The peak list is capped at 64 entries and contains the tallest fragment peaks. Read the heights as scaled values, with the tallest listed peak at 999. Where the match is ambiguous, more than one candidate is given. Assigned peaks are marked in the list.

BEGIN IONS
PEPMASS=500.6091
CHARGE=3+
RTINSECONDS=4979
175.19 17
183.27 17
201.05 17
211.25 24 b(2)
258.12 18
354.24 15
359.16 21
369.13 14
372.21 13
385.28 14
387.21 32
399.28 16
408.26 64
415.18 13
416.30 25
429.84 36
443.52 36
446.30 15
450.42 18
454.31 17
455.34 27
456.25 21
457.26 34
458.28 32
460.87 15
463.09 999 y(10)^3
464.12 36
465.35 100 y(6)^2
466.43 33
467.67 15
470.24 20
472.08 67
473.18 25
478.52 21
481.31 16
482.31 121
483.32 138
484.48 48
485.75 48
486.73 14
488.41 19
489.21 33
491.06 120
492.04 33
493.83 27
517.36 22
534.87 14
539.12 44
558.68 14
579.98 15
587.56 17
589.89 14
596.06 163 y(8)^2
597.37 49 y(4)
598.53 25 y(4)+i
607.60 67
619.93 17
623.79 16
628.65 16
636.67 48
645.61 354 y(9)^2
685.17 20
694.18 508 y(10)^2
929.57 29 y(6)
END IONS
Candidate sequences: {"LPVNFFK[Carbamidomethyl]FQFR": 0.70}

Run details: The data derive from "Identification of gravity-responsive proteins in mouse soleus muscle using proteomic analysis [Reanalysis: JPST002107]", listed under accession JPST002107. In terms of species, the sample is from Mus musculus. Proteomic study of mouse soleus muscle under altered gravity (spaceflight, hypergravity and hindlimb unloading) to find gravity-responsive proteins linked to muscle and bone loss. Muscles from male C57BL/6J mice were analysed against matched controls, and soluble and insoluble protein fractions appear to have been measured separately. Proteolytic enzyme: trypsin. The instrument in this experiment was LTQ Orbitrap Elite; ions were fragmented by CID. Fragment tolerance: 0.5 m/z.